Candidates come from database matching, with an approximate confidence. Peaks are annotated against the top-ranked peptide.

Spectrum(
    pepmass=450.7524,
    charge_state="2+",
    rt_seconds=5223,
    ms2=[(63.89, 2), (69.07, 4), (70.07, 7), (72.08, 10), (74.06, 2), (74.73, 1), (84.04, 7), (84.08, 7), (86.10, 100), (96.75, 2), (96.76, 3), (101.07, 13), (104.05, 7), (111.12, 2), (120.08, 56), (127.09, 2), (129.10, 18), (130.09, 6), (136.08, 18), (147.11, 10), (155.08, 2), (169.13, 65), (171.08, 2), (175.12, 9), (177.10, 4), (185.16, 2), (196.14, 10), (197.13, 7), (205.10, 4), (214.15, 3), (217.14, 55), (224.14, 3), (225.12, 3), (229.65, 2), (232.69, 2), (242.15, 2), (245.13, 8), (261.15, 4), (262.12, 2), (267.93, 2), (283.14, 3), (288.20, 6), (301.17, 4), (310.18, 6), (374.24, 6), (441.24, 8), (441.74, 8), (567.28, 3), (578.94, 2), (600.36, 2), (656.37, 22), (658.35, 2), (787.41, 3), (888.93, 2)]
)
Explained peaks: 147.11 y1; 261.15 y2; 374.24 y3; 656.37 y6; 787.41 y7; 245.13 b2; 129.10 y1-H2O; 130.09 y1-NH3; 217.14 a2; 441.74 prec-H2O²⁺; 127.09 internal GP-CO; 155.08 internal GP; 214.15 internal QL-CO; 242.15 internal QL; 283.14 internal GPQ; 70.07 imm(P); 84.04 imm(Q-NH3); 84.08 imm(K-NH3); 86.10 imm(L/I); 101.07 imm(Q); 104.05 imm(M)
Candidates:
- IMGPQLNK (0.98)
Mods: none | Chemical formula: C39H69N11O11S | Calculated monoisotopic mass: 899.4899 Da | Bond coverage: 5 of 7 | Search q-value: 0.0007 | Protein match: Large ribosomal subunit protein uL1 (TRIADDRAFT_63100, B3RRK5) | Protein positions: 122-129 | Residues whose order the peaks leave open: G3-Q5

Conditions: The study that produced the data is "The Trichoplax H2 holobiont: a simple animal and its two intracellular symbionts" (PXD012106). The origin of the sample is Trichoplax sp. H2. Metaproteomics of whole Trichoplax H2 animals hosting two intracellular bacterial symbionts. Pooled samples of 10 or 30 individuals were analysed to characterise symbiont physiology. No experimental contrast between conditions is designed. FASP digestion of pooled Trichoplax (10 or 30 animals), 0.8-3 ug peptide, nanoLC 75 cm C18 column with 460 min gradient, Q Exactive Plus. The sample: material: whole animals. Digestion protease: trypsin. The technique used to fragment the peptides was HCD.